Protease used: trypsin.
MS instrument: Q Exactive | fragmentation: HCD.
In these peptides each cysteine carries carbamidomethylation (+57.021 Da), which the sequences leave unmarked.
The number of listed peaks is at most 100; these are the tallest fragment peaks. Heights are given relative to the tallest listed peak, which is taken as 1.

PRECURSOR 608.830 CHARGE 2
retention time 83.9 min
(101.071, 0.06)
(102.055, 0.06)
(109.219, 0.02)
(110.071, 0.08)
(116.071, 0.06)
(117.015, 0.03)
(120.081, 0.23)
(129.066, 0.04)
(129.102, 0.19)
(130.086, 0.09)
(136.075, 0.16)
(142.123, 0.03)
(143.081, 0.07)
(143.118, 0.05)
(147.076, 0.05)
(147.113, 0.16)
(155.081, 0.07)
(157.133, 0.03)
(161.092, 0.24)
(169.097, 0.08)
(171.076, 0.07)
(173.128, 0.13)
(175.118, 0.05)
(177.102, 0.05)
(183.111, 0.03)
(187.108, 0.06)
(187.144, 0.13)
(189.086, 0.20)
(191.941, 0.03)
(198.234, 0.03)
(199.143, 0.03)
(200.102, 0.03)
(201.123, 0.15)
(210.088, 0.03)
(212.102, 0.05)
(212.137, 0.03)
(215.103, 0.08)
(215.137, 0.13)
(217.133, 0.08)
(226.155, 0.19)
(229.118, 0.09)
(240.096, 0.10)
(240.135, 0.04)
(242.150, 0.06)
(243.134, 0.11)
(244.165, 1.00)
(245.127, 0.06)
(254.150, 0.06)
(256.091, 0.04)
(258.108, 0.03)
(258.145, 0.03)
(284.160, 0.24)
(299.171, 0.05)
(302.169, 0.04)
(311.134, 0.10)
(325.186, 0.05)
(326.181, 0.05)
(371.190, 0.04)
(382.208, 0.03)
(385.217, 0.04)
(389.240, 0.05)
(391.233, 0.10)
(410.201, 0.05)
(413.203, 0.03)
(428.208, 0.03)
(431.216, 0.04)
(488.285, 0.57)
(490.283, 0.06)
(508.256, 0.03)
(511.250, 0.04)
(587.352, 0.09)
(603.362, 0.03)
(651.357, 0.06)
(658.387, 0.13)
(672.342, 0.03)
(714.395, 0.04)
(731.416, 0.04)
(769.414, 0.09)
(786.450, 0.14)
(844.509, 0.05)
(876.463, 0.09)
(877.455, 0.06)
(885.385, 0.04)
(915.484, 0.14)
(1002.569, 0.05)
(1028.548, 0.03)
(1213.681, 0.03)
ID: TSLEQAVPFPK
Assignment confidence: 99%
Formula: C56H89N13O17; Monoisotopic mass: 1215.6499 Da; Intensity explained: 66%; Backbone bonds with an ion: 9 of 10; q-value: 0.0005; Order taken from the database: T1-S2
Peak assignments:
mz,ion
101.071,imm(Q)
102.055,imm(E)
120.081,imm(F)
129.102,y1-H2O
130.086,y1-NH3
147.113,y1
161.092,a2
171.076,b2-H2O
173.128,internal-SL-CO
183.111,internal-SL-H2O
189.086,b2
200.102,internal-QA
201.123,internal-SL
215.137,internal-LE-CO
217.133,internal-PF-CO
226.155,y2-H2O
240.096,internal-EQ-H2O
243.134,internal-LE
244.165,y2
245.127,internal-PF
258.108,internal-EQ
284.160,b3-H2O
299.171,internal-QAV
302.169,b3
371.190,internal-LEQ
385.217,y7-NH3²⁺
391.233,y3
413.203,b4-H2O
431.216,b4
488.285,y4
587.352,y5
658.387,y6
769.414,y7-NH3
786.450,y7
915.484,y8